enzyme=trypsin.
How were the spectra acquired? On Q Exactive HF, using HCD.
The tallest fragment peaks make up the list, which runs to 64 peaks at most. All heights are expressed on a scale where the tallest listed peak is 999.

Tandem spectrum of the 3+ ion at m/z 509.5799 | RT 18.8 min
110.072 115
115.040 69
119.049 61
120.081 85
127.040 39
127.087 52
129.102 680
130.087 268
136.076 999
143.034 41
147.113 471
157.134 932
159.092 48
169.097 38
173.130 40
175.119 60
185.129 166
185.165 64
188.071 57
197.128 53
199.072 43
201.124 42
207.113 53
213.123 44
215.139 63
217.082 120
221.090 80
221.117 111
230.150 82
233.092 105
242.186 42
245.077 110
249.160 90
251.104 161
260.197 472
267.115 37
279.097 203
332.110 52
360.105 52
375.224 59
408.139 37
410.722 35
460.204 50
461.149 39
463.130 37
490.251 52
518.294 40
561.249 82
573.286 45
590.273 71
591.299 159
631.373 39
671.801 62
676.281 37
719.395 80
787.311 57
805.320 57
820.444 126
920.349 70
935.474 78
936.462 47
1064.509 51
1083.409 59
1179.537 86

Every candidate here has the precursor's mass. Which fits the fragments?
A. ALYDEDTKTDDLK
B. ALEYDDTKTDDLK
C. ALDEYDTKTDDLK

A: ALYDEDTKTDDLK. Totals of matched b and y ions: 14 for A, 11 for B and 11 for C.

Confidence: confident, 99%
Identified fragments:
147.113 y1
260.197 y2
375.224 y3
490.251 y4
591.299 y5
719.395 y6
820.444 y7
410.722 y7++
935.474 y8
1064.509 y9
1179.537 y10
590.273 y10++
671.801 y11++
185.129 b2
129.102 y1-H2O
130.087 y1-NH3
242.186 y2-H2O
573.286 y5-H2O
460.204 b8-NH3++
157.134 a2
199.072 int DT-H2O
217.082 int DT
230.150 int TK
245.077 int DE
251.104 int YD-CO
279.097 int YD
332.110 int TDD
360.105 int DED
408.139 int YDE
461.149 int DEDT
136.076 immonium Y